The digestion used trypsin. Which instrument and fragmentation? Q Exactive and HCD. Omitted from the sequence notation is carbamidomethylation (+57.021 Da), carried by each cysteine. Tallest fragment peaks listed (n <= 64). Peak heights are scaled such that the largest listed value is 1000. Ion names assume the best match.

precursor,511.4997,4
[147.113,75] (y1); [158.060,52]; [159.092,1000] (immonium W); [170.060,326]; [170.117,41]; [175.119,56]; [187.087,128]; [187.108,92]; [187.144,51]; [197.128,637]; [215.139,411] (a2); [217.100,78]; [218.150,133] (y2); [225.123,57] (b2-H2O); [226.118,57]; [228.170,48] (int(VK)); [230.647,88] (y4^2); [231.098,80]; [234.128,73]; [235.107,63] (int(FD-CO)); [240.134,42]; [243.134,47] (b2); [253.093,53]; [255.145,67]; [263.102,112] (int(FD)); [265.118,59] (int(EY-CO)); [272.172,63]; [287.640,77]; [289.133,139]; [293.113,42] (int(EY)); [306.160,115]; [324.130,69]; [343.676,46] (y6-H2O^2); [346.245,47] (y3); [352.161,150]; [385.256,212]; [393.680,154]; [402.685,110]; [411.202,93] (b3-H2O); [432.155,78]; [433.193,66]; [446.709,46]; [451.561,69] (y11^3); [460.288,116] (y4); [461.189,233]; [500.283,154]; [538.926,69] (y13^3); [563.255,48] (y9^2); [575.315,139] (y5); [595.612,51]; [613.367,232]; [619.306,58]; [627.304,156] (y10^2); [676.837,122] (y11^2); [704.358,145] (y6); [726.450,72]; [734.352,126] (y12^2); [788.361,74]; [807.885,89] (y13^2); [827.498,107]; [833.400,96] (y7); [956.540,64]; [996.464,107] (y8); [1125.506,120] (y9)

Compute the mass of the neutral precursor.
2041.970 Da. Working: subtract the proton mass 1.00728 from the m/z, then multiply by 4.

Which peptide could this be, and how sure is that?
1. EIWFDVKEYEEDNKAK, probability 99%

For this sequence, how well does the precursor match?
The theoretical value, m/z 511.4981, yields a relative error of +3.1 ppm.

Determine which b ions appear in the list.
b2.